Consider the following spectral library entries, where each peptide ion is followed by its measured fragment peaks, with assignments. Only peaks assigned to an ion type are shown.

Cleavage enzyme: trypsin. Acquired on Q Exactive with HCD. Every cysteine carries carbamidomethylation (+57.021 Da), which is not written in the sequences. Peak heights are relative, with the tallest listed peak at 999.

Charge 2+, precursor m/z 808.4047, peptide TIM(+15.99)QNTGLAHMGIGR
158.092 47 y1-NH3+
175.119 233 y1+
187.144 999 a2+
197.128 51 b2-H2O+
215.113 52 y2-NH3+
215.139 445 b2+
232.140 514 y2+
261.126 45 int IM(+15.99)
276.101 346 int M(+15.99)Q
298.176 72 b3-CH4SO+
345.224 90 y3+
362.173 249 b3+
390.144 144 int M(+15.99)QN
402.245 645 y4+
491.192 70 int M(+15.99)QNT
533.286 596 y5+
563.792 55 y11++
619.309 140 y12-NH3++
627.821 45 y12++
628.323 63 y12++ M+1
669.340 333 y13-CH4SO++
670.344 723 y6+
701.339 358 y13++
741.381 720 y7+
776.404 250 prec-CH4SO++
799.406 58 prec-H2O++
799.897 80 prec-NH3++
854.465 241 y8+
911.487 806 y9+
995.514 56 y10-NH3+
1012.534 646 y10+
1019.520 47 b10-CH4SO+
1083.529 68 b10+
1108.573 50 y11-H2O+
1109.555 147 y11-NH3+
1126.578 656 y11+
1236.621 46 y12-H2O+
1237.615 209 y12-NH3+
1254.637 469 y12+
1337.672 259 y13-CH4SO+
1401.668 106 y13+
Conf.: 99%

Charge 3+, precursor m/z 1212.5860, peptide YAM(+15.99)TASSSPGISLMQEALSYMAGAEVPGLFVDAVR
249.090 18 int M(+15.99)T
254.149 18 int VPG
258.108 65 int QE
260.106 50 int MQ
268.165 54 int PGI
274.186 18 y2+
329.145 80 int QEA
345.224 203 y3+
382.142 50 b3+
391.163 49 int AM(+15.99)TA
460.185 67 int MQEA
460.251 51 y4+
526.232 18 a5+
536.217 66 b5-H2O+
554.228 61 b5+
559.319 58 y5+
623.250 76 b6-H2O+
641.259 22 b6+
706.387 75 y6+
710.282 25 b7-H2O+
797.310 67 b8-H2O+
815.320 56 b8+
956.526 20 y9-NH3+
973.546 999 y9+
1072.616 230 y10+
1082.481 68 b11+
1201.655 166 y11+
1202.662 200 y11+ M+1
1272.698 80 y12+
1273.707 88 y12+ M+1
1282.603 16 b13+
1329.715 289 y13+
1330.717 298 y13+ M+1
1400.756 127 y14+
1401.753 168 y14+ M+1
1413.641 20 b14+
1531.781 56 y15+
1532.794 57 y15+ M+1
1781.889 45 y17+
1782.888 64 y17+ M+1
Conf.: 99%